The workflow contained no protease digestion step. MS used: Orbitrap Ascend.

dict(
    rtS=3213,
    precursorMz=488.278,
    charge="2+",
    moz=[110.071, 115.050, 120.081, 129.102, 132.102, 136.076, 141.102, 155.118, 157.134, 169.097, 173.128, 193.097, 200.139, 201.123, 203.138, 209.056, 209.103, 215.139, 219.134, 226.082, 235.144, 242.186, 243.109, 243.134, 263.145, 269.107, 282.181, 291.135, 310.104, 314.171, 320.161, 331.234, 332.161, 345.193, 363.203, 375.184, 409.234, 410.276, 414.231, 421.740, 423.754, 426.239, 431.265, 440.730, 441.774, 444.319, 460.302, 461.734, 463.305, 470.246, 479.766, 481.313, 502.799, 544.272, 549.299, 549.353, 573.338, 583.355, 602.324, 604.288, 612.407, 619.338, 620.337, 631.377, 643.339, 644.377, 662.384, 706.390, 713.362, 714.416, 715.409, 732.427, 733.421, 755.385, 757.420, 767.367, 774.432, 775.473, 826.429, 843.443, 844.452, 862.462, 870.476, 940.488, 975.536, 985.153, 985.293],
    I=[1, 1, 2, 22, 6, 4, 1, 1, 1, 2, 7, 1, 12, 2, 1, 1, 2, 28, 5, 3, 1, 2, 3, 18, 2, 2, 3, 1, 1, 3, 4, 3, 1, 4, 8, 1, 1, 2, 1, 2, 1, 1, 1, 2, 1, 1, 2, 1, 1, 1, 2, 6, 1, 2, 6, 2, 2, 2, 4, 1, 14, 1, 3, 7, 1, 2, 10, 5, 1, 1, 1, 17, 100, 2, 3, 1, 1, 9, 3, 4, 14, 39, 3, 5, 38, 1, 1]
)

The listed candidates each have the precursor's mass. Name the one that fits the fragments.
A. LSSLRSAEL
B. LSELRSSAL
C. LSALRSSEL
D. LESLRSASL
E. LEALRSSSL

E

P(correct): 0.99
Fragment assignments:
733.421: y7
862.462: y8
215.139: a2
243.134: b2
844.452: b8
662.384: y6
549.299: y5
132.102: y1
219.134: y2
314.171: b3
757.420: b7
644.377: y6-H2O
201.123: y2-H2O
583.355: b5
479.766: parent-NH3++
715.409: y7-H2O
375.184: y4-H2O
Likely interfering peptide: AKYPAIKAL, charge 2, m/z 487.81; its peaks: b2 200.139, y2 203.138, y3 331.234, b3 363.203, y4 444.319, y6 612.407, y7 775.473